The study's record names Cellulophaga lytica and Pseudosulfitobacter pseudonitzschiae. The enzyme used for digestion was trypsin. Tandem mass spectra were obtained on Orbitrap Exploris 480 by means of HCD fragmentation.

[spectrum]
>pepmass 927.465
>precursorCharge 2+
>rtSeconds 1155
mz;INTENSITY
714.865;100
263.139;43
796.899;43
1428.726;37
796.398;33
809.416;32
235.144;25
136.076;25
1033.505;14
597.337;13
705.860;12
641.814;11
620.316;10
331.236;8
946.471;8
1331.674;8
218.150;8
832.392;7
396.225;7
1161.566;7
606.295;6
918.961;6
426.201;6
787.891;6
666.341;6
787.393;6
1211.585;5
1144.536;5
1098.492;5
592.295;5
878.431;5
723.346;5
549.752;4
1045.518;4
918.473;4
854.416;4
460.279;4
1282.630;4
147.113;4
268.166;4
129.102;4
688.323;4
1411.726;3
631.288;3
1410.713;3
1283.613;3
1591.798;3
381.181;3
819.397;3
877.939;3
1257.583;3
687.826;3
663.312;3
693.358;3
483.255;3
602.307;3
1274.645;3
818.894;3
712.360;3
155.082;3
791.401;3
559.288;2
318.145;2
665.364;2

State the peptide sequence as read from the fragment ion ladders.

The precursor's neutral mass is 1852.915 Da, given m/z 927.465 and charge 2+.

y series from the C-terminal end, starting value H2O + H+ (19.018):
y1 147.113: +128.095 = K
y2 218.150: +71.037 = A
y3 331.236: +113.086 = L/I
y4 460.279: +129.043 = E
y5 597.337: +137.058 = H
y6 712.360: +115.023 = D
y7 809.416: +97.056 = P
y8 946.471: +137.055 = H
y9 1033.505: +87.034 = S
y10 1161.566: +128.061 = Q
y11 1274.645: +113.079 = L/I
y12 1331.674: +57.029 = G
y13 1428.726: +97.052 = P
y14 1591.798: +163.072 = Y
Remaining mass between the last y ion and MH+: 262.12 = a mass that would fit V + Y

b series, reading in from the N-terminus, initial value a proton (1.007):
b2 263.139: +262.132 = a mass that would fit V + Y
b3 426.201: +163.062 = Y
b 693.358: +267.157 = a stretch of undetermined residues
b 1045.518: +352.160 = a stretch of undetermined residues
b 1257.583: +212.065 = a mass that would fit D + P

Combined: <gap 262.132>YPGLQSHPDHELAK. These steps give only the mass of each gap. L stands for leucine or isoleucine, which have the same mass.

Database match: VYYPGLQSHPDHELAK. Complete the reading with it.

The gap of 262.132 is VY, calculated 262.132.
Its calculated mass is 1852.911 Da, and the precursor gives 1852.915.

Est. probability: 99%
Explained peaks: 714.865 -> y(13)^2+, 263.139 -> b(2), 796.899 -> y(14)^2+ iso1, 1428.726 -> y(13), 796.398 -> y(14)^2+, 809.416 -> y(7), 235.144 -> a(2), 136.076 -> imm Y, 1033.505 -> y(9), 597.337 -> y(5), 705.860 -> y(13)-H2O^2+, 620.316 -> internal-PGLQSH, 331.236 -> y(3), 946.471 -> y(8), 1331.674 -> y(12), 218.150 -> y(2), 396.225 -> internal-PGLQ, 1161.566 -> y(10), 918.961 -> prec-NH3^2+, 426.201 -> b(3), 787.891 -> y(14)-NH3^2+, 666.341 -> y(12)^2+, 787.393 -> y(14)-H2O^2+, 1144.536 -> y(10)-NH3, 1045.518 -> b(9), 854.416 -> b(15)^2+, 460.279 -> y(4), 147.113 -> y(1), 268.166 -> internal-PGL, 129.102 -> y(1)-H2O, 1411.726 -> y(13)-H2O iso1, 1410.713 -> y(13)-H2O, 1591.798 -> y(14), 819.397 -> b(14)^2+ iso1, 877.939 -> y(15)^2+, 1257.583 -> b(11), 663.312 -> internal-PDHELA, 693.358 -> b(6), 483.255 -> internal-PGLQS, 1274.645 -> y(11), 818.894 -> b(14)^2+, 712.360 -> y(6), 155.082 -> internal-PG, 791.401 -> y(7)-H2O, 318.145 -> internal-YPG, 665.364 -> a(6)